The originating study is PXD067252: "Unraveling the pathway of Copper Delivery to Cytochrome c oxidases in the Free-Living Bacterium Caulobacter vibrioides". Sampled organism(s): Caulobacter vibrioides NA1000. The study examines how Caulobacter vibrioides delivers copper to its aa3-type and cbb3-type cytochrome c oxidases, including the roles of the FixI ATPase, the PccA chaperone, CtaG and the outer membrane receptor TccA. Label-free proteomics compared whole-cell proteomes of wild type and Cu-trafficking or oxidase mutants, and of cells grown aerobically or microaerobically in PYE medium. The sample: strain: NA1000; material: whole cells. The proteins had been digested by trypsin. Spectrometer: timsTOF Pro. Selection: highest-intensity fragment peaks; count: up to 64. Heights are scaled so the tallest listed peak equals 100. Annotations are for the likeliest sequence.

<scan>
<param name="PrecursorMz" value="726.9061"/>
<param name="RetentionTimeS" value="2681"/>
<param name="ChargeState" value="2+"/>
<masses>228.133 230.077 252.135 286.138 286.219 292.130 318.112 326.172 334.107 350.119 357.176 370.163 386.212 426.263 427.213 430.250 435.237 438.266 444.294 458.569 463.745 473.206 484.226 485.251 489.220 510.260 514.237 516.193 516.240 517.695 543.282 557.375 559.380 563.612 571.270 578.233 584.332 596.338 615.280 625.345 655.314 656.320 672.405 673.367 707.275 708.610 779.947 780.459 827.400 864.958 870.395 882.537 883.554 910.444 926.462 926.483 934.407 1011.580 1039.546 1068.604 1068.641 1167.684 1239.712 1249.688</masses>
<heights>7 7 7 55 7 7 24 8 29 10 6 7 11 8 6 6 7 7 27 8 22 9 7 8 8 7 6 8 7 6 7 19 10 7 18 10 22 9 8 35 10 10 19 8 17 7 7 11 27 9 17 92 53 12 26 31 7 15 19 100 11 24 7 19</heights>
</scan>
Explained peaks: 444.294 y4 | 557.375 y5 +L | 672.405 y6 +D | 882.537 y8 +PL | 1011.580 y9 +E | 1068.604 y10 +G | 1167.684 y11 +V | 584.332 y11^2 | 286.138 b3 +DVA | 571.270 b6 +VGE | 228.133 internal-AVG | 326.172 internal-PLD | 357.176 internal-AVGE
Assignment: DVAVGEPLDLVIGR, probability 0.99
Mods: none; Chemical formula: C64H109N17O21; Error: -0.5 ppm; Matched intensity: 39%; Bonds covered: 7 of 13; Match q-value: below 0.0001; Protein: DUF4139 domain-containing protein (CCNA_01089, A0A0H3C7A5); Location: 462-475; Residues whose order the peaks leave open: D1-A3, P7-L8, V11-R14